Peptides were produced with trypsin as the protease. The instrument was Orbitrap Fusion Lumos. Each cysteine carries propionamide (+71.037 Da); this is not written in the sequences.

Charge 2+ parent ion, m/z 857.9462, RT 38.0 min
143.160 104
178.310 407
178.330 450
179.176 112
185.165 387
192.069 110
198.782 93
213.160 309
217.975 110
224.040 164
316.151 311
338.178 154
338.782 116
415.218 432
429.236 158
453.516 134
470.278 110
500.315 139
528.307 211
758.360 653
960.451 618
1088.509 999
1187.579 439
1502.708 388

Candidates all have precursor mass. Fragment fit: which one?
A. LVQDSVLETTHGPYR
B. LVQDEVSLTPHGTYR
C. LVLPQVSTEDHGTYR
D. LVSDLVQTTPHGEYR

Select D (LVSDLVQTTPHGEYR). Matching b and y ions: 4 for A, 3 for B, 3 for C and 9 for D.

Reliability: very high, 99%
Annotation:
m/z 185.165: a2
m/z 213.160: b2
m/z 316.151: int(SDL)
m/z 338.178: y2
m/z 415.218: b4
m/z 528.307: b5
m/z 758.360: y6
m/z 960.451: y8
m/z 1088.509: y9
m/z 1187.579: y10
m/z 1502.708: y13